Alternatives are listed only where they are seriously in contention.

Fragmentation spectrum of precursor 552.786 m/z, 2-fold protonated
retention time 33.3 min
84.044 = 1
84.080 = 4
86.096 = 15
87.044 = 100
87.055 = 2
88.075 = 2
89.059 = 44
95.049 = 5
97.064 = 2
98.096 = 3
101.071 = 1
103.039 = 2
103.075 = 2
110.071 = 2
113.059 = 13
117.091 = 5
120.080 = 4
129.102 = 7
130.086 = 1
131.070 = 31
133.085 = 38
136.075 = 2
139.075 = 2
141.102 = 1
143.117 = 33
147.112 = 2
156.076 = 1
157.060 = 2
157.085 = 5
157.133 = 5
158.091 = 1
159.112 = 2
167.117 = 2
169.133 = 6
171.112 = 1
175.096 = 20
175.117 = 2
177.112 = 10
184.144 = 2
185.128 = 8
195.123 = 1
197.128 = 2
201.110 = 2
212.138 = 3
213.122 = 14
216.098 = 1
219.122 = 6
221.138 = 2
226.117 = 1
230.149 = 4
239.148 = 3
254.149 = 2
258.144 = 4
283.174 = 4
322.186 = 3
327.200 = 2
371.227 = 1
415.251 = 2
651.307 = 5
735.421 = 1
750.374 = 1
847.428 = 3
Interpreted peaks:
  175.117 y1+
  322.186 y2+
  651.307 y5+
  750.374 y6+
  847.428 y7+
  171.112 b1+
  258.144 b2+
  158.091 y1-NH3+
  143.117 a1+
  230.149 a2+
  327.200 a3+
  84.044 imm(E-H2O)
  86.096 imm(L/I)
  120.080 imm(F)
Candidates: {"[+57.0215]-LSPVAEEFR": 0.75, "none of these": 0.25}
Precursor neutral mass: 1103.557 Da

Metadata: Runs compare knockout and wild-type samples across two acquisition batches. The later batch pairs liver and lung samples from individual knockout and wild-type animals; the earlier batch splits samples into H and L groups. The sample: genotype: wild type. Digest: trypsin. MS2 fragmentation method: HCD.